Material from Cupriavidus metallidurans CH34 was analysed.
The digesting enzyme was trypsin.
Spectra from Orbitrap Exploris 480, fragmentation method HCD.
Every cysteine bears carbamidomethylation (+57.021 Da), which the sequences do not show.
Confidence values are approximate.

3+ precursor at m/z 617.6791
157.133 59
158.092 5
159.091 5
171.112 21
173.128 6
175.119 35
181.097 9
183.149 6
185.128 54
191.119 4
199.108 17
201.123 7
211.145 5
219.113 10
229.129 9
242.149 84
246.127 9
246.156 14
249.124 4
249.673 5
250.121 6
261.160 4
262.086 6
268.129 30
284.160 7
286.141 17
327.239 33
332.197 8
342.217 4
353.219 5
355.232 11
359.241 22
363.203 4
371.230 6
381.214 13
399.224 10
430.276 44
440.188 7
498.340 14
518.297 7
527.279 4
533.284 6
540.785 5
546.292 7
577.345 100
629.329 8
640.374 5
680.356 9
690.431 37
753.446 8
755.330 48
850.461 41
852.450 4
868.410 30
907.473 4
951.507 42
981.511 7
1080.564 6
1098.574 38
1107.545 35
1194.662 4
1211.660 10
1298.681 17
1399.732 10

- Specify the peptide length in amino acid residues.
  The peptide has 17 residues.

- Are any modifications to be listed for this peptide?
  No, there is none to report.

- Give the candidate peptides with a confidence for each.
  ALGIPTSLFTCIFALAR [0.99]

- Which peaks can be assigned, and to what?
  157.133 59 a2
158.092 5 y1-NH3
159.091 5 unknown
171.112 21 int. LG
173.128 6 int. SL-CO
175.119 35 y1
181.097 9 int. PT-H2O
183.149 6 int. IP-CO
185.128 54 b2
191.119 4 int. FA-CO
199.108 17 int. PT
201.123 7 int. SL
211.145 5 int. IP
219.113 10 int. FA
229.129 9 y2-NH3
242.149 84 b3
246.127 9 unknown
246.156 14 y2
249.124 4 int. FT
249.673 5 unknown
250.121 6 unknown
261.160 4 int. LF
262.086 6 int. TC
268.129 30 int. PTS-H2O
284.160 7 unknown
286.141 17 int. PTS
327.239 33 a4
332.197 8 int. IFA
342.217 4 y3-NH3
353.219 5 unknown
355.232 11 b4
359.241 22 y3
363.203 4 unknown
371.230 6 unknown
381.214 13 unknown
399.224 10 int. IPTS
430.276 44 y4
440.188 7 unknown
498.340 14 unknown
518.297 7 unknown
527.279 4 unknown
533.284 6 unknown
540.785 5 y9-H2O^2+
546.292 7 int. PTSLF
577.345 100 y5
629.329 8 unknown
640.374 5 unknown
680.356 9 unknown
690.431 37 y6
753.446 8 b8
755.330 48 unknown
850.461 41 y7
852.450 4 unknown
868.410 30 unknown
907.473 4 unknown
951.507 42 y8
981.511 7 unknown
1080.564 6 y9-H2O
1098.574 38 y9
1107.545 35 unknown
1194.662 4 unknown
1211.660 10 y10
1298.681 17 y11
1399.732 10 y12